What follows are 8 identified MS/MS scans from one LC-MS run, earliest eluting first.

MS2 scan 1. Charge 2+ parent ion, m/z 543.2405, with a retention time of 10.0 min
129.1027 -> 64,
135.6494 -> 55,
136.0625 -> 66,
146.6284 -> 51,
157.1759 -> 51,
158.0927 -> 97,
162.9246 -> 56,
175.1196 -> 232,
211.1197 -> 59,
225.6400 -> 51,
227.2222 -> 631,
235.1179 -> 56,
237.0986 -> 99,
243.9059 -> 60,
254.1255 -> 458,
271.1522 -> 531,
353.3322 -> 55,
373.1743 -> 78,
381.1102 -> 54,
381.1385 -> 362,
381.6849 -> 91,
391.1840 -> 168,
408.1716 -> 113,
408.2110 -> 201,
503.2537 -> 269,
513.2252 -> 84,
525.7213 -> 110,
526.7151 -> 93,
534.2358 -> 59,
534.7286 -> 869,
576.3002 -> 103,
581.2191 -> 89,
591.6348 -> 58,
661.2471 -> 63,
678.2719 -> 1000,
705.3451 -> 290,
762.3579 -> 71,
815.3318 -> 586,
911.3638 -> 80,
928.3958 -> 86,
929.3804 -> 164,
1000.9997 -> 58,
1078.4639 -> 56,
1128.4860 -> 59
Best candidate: NRHPAEGC[+45.9877]R
P(correct): 90%
Ion assignments: 158.0927 [y1-NH3], 175.1196 [y1], 235.1179 [internal-HP], 254.1255 [b2-NH3], 271.1522 [b2], 373.1743 [b7-NH3 2+], 381.1385 [y3], 381.6849 [b7 2+], 391.1840 [b3-NH3], 408.1716 [y7 2+], 408.2110 [b3], 534.2358 [prec-H2O 2+], 534.7286 [prec-NH3 2+], 576.3002 [b5], 581.2191 [y5], 661.2471 [y6-NH3], 678.2719 [y6], 705.3451 [b6], 815.3318 [y7], 911.3638 [b8]

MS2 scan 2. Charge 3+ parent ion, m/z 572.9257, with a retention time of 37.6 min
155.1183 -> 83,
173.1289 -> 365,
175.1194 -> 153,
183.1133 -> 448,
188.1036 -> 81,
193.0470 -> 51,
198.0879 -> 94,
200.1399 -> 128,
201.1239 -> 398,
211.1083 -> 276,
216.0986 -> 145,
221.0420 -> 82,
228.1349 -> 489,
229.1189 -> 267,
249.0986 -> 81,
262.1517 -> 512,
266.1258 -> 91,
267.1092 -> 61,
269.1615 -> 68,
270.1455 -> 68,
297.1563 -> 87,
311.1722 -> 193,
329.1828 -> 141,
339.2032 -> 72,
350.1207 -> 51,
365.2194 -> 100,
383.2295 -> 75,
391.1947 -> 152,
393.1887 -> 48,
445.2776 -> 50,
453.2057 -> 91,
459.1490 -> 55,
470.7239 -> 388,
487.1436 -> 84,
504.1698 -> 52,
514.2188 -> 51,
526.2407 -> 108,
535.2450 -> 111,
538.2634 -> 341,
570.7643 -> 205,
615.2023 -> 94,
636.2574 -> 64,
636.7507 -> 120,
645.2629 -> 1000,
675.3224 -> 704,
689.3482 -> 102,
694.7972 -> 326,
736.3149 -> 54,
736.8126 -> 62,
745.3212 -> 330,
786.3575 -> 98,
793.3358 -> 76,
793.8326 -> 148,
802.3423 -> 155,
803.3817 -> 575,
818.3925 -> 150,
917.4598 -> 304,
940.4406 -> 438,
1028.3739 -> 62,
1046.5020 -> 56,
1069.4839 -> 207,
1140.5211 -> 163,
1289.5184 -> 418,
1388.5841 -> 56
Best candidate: LNTVC[+45.9877]AEHQHFESR
P(correct): 90%
Ion assignments: 173.1289 [internal-TV-CO], 175.1194 [y1], 183.1133 [internal-TV-H2O], 188.1036 [internal-NT-CO], 193.0470 [internal-C[+45.9877]A-CO], 198.0879 [internal-NT-H2O], 200.1399 [a2], 201.1239 [internal-TV], 211.1083 [b2-NH3], 216.0986 [internal-NT], 221.0420 [internal-C[+45.9877]A], 228.1349 [b2], 249.0986 [internal-EH-H2O], 262.1517 [y2], 266.1258 [internal-HQ], 267.1092 [internal-EH], 311.1722 [b3-H2O], 329.1828 [b3], 350.1207 [internal-TVC[+45.9877]], 391.1947 [y3], 393.1887 [y6-H2O 2+], 470.7239 [y7 2+], 487.1436 [internal-C[+45.9877]AEH], 526.2407 [y8-H2O 2+], 535.2450 [y8 2+], 538.2634 [y4], 570.7643 [y9 2+], 636.2574 [y10-H2O 2+], 636.7507 [y10-NH3 2+], 645.2629 [y10 2+], 675.3224 [y5], 694.7972 [y11 2+], 736.3149 [y12-H2O 2+], 736.8126 [y12-NH3 2+], 745.3212 [y12 2+], 786.3575 [y6-NH3], 793.3358 [y13-H2O 2+], 793.8326 [y13-NH3 2+], 802.3423 [y13 2+], 803.3817 [y6], 940.4406 [y7], 1069.4839 [y8], 1140.5211 [y9], 1289.5184 [y10], 1388.5841 [y11]

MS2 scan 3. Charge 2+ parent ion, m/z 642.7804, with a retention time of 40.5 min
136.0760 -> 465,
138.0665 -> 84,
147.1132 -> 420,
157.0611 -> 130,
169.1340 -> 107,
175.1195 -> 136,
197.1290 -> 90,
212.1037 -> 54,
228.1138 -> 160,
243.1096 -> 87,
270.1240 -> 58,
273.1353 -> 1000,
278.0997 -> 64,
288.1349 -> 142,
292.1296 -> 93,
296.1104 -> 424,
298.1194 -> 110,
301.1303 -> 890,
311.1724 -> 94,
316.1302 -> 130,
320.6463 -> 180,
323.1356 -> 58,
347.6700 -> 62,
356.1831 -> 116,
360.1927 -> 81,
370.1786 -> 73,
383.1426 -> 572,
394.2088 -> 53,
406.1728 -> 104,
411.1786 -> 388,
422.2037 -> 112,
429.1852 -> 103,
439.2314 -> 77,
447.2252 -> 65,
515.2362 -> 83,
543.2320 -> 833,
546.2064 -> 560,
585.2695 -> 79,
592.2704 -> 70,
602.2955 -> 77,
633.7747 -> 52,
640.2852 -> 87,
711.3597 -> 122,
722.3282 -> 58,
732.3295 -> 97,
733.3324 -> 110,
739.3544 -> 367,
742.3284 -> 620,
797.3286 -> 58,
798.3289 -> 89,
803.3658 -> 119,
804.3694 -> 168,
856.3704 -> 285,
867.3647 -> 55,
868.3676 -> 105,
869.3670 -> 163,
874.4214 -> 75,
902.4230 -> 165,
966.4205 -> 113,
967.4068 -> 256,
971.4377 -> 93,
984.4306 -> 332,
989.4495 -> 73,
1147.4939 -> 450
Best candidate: HYQNPVYSC[+45.9877]K
P(correct): 90%
Ion assignments: 136.0760 [immonium Y], 147.1132 [y1], 169.1340 [internal-PV-CO], 197.1290 [internal-PV], 212.1037 [internal-NP], 243.1096 [internal-QN], 273.1353 [a2], 278.0997 [y2-H2O], 292.1296 [internal-YQ], 296.1104 [y2], 301.1303 [b2], 311.1724 [internal-NPV], 320.6463 [b5 2+], 360.1927 [internal-PVY], 370.1786 [b6 2+], 383.1426 [y3], 406.1728 [internal-YQN], 411.1786 [b3-H2O], 429.1852 [b3], 439.2314 [internal-QNPV], 447.2252 [internal-PVYS], 515.2362 [a4], 543.2320 [b4], 546.2064 [y4], 633.7747 [prec-H2O 2+], 640.2852 [b5], 711.3597 [a6], 722.3282 [b6-NH3], 739.3544 [b6], 742.3284 [y6], 856.3704 [y7], 874.4214 [a7], 902.4230 [b7], 966.4205 [y8-H2O], 967.4068 [y8-NH3], 971.4377 [b8-H2O], 984.4306 [y8], 989.4495 [b8], 1147.4939 [y9]

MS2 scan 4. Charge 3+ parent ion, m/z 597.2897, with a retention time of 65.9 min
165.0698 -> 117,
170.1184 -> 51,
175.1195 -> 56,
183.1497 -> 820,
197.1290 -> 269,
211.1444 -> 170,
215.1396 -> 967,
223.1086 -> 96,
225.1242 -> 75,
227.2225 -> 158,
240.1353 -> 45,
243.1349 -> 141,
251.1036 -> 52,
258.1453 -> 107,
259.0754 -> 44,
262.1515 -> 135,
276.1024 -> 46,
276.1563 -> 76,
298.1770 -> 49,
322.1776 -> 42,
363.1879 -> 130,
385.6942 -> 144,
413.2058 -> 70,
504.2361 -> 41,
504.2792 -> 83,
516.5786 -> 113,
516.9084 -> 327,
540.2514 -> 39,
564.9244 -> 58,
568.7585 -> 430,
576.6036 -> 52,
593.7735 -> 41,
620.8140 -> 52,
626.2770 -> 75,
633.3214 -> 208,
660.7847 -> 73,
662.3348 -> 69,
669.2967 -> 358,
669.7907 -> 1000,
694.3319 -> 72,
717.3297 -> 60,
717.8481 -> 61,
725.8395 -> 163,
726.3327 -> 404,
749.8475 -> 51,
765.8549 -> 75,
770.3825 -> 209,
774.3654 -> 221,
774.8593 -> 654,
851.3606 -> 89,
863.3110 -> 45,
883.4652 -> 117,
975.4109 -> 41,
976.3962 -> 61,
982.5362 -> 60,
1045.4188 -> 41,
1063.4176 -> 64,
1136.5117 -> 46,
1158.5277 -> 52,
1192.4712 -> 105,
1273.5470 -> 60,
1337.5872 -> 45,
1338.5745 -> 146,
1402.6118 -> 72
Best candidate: ELPISNERPEC[+45.9877]LSEK
P(correct): 90%
Ion assignments: 215.1396 [a2], 225.1242 [b2-H2O], 243.1349 [b2], 258.1453 [y2-H2O], 276.1563 [y2], 298.1770 [internal-PIS], 322.1776 [b3-H2O], 363.1879 [y3], 504.2361 [y8 2+], 516.5786 [y13 3+], 568.7585 [y9 2+], 660.7847 [y11-NH3 2+], 669.2967 [y11 2+], 717.3297 [y12-NH3 2+], 725.8395 [y12 2+], 765.8549 [y13-NH3 2+], 774.3654 [y13 2+], 851.3606 [y7], 1136.5117 [y9], 1337.5872 [y11]
Further peaks fit a co-eluting peptide: M[Oxidation]QEM[Oxidation]EEVLHELESR (3+, m/z 597.93): 175.1195 [y1], 262.1515 [y2], 276.1024 [b2], 504.2792 [y4], 633.3214 [y5], 770.3825 [y6], 883.4652 [y7], 982.5362 [y8]

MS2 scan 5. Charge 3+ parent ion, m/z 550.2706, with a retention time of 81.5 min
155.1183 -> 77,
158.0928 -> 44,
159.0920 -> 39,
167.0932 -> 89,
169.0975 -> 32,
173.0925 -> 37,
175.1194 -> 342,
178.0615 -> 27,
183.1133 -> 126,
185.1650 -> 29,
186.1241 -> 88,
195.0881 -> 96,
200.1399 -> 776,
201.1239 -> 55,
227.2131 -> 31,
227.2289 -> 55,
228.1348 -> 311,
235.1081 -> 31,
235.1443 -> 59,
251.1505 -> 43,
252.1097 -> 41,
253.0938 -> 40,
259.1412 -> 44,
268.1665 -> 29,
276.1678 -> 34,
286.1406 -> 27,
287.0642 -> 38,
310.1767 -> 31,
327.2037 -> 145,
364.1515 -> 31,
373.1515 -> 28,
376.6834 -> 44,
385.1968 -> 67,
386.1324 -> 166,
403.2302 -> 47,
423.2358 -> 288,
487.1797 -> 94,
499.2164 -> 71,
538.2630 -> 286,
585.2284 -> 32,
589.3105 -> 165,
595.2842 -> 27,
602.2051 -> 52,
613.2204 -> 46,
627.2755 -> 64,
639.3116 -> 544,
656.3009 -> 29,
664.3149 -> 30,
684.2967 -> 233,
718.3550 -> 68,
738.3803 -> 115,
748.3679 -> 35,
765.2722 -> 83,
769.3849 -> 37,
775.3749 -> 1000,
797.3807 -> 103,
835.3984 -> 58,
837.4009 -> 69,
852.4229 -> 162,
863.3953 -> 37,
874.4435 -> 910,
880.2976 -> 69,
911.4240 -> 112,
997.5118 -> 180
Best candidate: VC[+45.9877]HLQGINVTDFTR
P(correct): 90%
Ion assignments: 158.0928 [y1-NH3], 175.1194 [y1], 183.1133 [internal-VT-H2O], 200.1399 [internal-IN-CO], 201.1239 [internal-VT], 228.1348 [internal-IN], 251.1505 [internal-HL], 259.1412 [y2-NH3], 276.1678 [y2], 287.0642 [internal-C[+45.9877]H], 327.2037 [internal-INV], 364.1515 [internal-TDF], 386.1324 [b3], 423.2358 [y3], 499.2164 [b4], 538.2630 [y4], 627.2755 [b5], 639.3116 [y5], 656.3009 [a6], 684.2967 [b6], 738.3803 [y6], 769.3849 [a7], 775.3749 [y13 2+], 797.3807 [b7], 835.3984 [y7-NH3], 852.4229 [y7], 911.4240 [b8]

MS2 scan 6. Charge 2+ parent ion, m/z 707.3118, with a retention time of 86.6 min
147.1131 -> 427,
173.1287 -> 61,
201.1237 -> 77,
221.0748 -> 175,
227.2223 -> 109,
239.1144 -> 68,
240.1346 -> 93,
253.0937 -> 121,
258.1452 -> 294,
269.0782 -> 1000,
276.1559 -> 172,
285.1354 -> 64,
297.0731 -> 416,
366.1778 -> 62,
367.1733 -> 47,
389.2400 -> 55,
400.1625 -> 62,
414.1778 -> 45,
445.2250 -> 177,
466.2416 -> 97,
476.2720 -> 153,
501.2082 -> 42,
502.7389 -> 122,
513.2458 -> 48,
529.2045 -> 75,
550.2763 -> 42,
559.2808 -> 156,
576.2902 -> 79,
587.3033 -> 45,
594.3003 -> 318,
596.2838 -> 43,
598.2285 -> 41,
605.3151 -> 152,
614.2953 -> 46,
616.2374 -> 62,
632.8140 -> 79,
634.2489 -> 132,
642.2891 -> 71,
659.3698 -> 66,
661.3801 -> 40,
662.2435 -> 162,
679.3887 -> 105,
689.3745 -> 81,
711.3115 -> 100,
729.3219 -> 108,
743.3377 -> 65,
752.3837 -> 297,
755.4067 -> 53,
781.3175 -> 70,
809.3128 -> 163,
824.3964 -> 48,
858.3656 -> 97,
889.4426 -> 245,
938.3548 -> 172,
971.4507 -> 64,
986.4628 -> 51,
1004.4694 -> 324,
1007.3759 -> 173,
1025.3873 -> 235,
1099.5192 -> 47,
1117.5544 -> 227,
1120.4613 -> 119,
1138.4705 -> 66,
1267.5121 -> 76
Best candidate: C[+45.9877]FLDHFESLEK
P(correct): 90%
Ion assignments: 147.1131 [y1], 173.1287 [internal-SL-CO], 201.1237 [internal-SL], 253.0937 [internal-DH], 258.1452 [y2-H2O], 269.0782 [a2], 276.1559 [y2], 285.1354 [internal-HF], 297.0731 [b2], 366.1778 [internal-LDH], 389.2400 [y3], 400.1625 [internal-DHF], 414.1778 [internal-HFE], 445.2250 [y7 2+], 476.2720 [y4], 501.2082 [internal-HFES], 502.7389 [y8 2+], 513.2458 [internal-FLDH], 529.2045 [internal-DHFE], 550.2763 [y9-H2O 2+], 559.2808 [y9 2+], 587.3033 [y5-H2O], 605.3151 [y5], 632.8140 [y10 2+], 634.2489 [a5], 662.2435 [b5], 752.3837 [y6], 781.3175 [a6], 809.3128 [b6], 889.4426 [y7], 938.3548 [b7], 986.4628 [y8-H2O], 1004.4694 [y8], 1007.3759 [b8-H2O], 1025.3873 [b8], 1117.5544 [y9], 1120.4613 [b9-H2O], 1138.4705 [b9], 1267.5121 [b10]

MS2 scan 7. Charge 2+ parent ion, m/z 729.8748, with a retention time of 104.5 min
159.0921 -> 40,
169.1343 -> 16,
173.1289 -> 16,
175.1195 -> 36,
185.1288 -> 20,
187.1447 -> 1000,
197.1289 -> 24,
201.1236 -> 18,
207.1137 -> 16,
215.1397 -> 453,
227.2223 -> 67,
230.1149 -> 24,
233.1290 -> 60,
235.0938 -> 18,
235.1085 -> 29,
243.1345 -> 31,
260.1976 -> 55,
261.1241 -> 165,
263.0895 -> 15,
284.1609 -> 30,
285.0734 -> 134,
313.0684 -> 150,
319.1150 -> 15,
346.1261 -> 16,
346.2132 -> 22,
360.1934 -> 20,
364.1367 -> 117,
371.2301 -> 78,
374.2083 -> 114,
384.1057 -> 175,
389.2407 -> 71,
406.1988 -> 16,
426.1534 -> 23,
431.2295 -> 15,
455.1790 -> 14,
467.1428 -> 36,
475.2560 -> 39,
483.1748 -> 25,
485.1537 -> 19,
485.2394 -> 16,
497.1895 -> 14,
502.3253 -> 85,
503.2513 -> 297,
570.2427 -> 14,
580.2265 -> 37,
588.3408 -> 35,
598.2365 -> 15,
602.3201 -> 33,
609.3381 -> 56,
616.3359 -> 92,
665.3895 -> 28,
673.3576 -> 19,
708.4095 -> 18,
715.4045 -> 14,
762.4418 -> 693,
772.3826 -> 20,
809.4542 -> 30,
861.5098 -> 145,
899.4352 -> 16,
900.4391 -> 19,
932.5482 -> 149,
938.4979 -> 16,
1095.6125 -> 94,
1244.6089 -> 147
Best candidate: TLC[+45.9877]YAVPYIEIK
P(correct): 90%
Ion assignments: 187.1447 [a2], 197.1289 [b2-H2O], 207.1137 [internal-YA-CO], 215.1397 [b2], 233.1290 [internal-PY-CO], 235.0938 [internal-LC[+45.9877]-CO], 235.1085 [internal-YA], 243.1345 [internal-IE], 260.1976 [y2], 261.1241 [internal-PY], 263.0895 [internal-LC[+45.9877]], 285.0734 [internal-C[+45.9877]Y-CO], 313.0684 [internal-C[+45.9877]Y], 346.1261 [b3-H2O], 360.1934 [internal-VPY], 364.1367 [b3], 371.2301 [y3-H2O], 374.2083 [internal-PYI], 384.1057 [internal-C[+45.9877]YA], 389.2407 [y3], 406.1988 [internal-YIE], 426.1534 [internal-LC[+45.9877]Y], 431.2295 [internal-YAVP], 483.1748 [internal-C[+45.9877]YAV], 497.1895 [internal-LC[+45.9877]YA], 502.3253 [y4], 503.2513 [internal-PYIE], 570.2427 [a5], 580.2265 [b5-H2O], 598.2365 [b5], 616.3359 [internal-PYIEI], 665.3895 [y5], 762.4418 [y6], 861.5098 [y7], 932.5482 [y8], 1095.6125 [y9], 1244.6089 [y10]

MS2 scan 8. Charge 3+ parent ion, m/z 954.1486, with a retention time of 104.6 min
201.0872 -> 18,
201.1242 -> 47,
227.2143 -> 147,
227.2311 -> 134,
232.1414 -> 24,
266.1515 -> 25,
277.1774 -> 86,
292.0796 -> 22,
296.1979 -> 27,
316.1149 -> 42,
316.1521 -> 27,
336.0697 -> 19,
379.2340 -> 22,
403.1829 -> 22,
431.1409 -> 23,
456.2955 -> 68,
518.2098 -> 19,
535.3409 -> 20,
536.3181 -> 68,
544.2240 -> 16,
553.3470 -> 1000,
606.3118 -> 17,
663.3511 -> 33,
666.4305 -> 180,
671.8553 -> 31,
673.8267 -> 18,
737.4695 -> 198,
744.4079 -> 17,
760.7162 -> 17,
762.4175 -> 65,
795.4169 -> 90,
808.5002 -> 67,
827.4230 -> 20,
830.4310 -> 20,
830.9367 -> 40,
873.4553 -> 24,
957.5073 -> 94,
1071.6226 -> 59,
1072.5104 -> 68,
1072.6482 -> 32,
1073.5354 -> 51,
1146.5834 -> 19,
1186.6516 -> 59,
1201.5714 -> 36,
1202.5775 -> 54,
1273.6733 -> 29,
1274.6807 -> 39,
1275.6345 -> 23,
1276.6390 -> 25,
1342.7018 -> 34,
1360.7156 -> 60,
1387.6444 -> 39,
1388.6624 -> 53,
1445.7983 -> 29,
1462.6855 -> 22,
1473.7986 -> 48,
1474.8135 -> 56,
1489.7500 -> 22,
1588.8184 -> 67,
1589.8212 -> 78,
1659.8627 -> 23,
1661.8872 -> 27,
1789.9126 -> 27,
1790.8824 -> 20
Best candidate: VTLEYRPVIDSSLDAEDC[+45.9877]AAIPPAIR
P(correct): 90%
Ion assignments: 201.0872 [internal-AE], 201.1242 [b2], 266.1515 [internal-PPA], 277.1774 [y5 2+], 292.0796 [internal-C[+45.9877]AA], 296.1979 [b3-H2O], 316.1149 [internal-DAE], 316.1521 [internal-IDS], 336.0697 [internal-DC[+45.9877]A], 379.2340 [internal-AIPP], 403.1829 [internal-IDSS], 431.1409 [internal-DAED], 456.2955 [y4], 536.3181 [b9 2+], 553.3470 [y5], 606.3118 [b5], 666.4305 [y6], 671.8553 [b12-H2O 2+], 737.4695 [y7], 744.4079 [b6-H2O], 762.4175 [b6], 808.5002 [y8], 830.4310 [b15 2+], 957.5073 [y9], 1071.6226 [b9], 1186.6516 [b10], 1201.5714 [y11], 1273.6733 [b11], 1274.6807 [b11 isotope], 1342.7018 [b12-H2O], 1360.7156 [b12], 1387.6444 [y13], 1445.7983 [a13], 1473.7986 [b13], 1474.8135 [b13 isotope], 1588.8184 [b14], 1589.8212 [b14 isotope], 1659.8627 [b15]

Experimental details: Taxon: Danio rerio. The proteins had been digested by trypsin. Fragmentation method: HCD.